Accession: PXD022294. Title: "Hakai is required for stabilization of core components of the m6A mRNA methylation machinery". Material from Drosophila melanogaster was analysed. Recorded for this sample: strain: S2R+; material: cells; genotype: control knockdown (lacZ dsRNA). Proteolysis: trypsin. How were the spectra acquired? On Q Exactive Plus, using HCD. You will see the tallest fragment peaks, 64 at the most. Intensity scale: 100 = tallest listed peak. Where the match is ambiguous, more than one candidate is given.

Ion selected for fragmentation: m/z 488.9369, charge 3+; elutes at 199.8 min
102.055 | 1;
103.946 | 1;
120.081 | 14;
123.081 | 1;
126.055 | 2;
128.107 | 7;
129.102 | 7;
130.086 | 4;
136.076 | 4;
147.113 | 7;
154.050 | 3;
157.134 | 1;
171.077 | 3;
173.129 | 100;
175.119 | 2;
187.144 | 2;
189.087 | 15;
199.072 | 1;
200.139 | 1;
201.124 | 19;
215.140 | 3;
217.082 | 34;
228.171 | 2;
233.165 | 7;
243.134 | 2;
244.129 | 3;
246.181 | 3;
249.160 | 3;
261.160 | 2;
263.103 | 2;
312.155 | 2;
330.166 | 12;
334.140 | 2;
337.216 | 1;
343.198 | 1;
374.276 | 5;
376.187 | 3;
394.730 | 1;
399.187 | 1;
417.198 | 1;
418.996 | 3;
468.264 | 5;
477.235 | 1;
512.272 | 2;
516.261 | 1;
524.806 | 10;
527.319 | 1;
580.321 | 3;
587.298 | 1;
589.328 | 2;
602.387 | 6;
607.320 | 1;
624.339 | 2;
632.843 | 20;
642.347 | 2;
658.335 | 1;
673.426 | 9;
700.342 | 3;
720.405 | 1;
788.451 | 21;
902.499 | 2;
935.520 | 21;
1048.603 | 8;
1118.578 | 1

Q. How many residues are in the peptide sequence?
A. Peptide length = 13 residues.

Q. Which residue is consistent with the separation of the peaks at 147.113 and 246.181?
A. The interval measures 99.068 and matches valine (V), residue mass 99.068.

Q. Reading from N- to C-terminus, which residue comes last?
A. Lysine, i.e. K.

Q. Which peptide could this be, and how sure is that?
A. SLSELFDALDKVK
Confidence: firm
Runners-up: none found

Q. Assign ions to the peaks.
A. 147.11 (y1), 246.18 (y2), 374.28 (y3), 602.39 (y5), 673.43 (y6), 337.22 (y6²⁺), 788.45 (y7), 394.73 (y7²⁺), 935.52 (y8), 468.26 (y8²⁺), 1048.60 (y9), 524.81 (y9²⁺), 589.33 (y10²⁺), 632.84 (y11²⁺), 201.12 (b2), 417.20 (b4), 129.10 (y1-H2O), 130.09 (y1-NH3), 228.17 (y2-H2O), 580.32 (y10-H2O²⁺), 399.19 (b4-H2O), 512.27 (b5-H2O), 173.13 (a2), 189.09 (int SE-CO), 199.07 (int SE-H2O), 215.14 (int EL-CO), 217.08 (int SE), 233.17 (int LF-CO), 243.13 (int EL), 244.13 (int DK), 261.16 (int LF), 263.10 (int FD), 312.16 (int LSE-H2O), 330.17 (int LSE), 334.14 (int FDA), 343.20 (int DKV), 376.19 (int LFD), 477.24 (int SELF), 102.06 (imm(E)), 120.08 (imm(F))

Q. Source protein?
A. RE51958p (CG6045, Q86NS1), residues 209 to 221; number of other genes with the same peptide: 1.

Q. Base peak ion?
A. The signal at m/z 173.129 corresponds to a2, namely the first 2 residues (SL), charge 1+, minus CO.

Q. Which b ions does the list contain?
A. b2 and b4.

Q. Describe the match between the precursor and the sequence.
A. The error is +1.2 ppm relative to the theoretical m/z of 488.9363.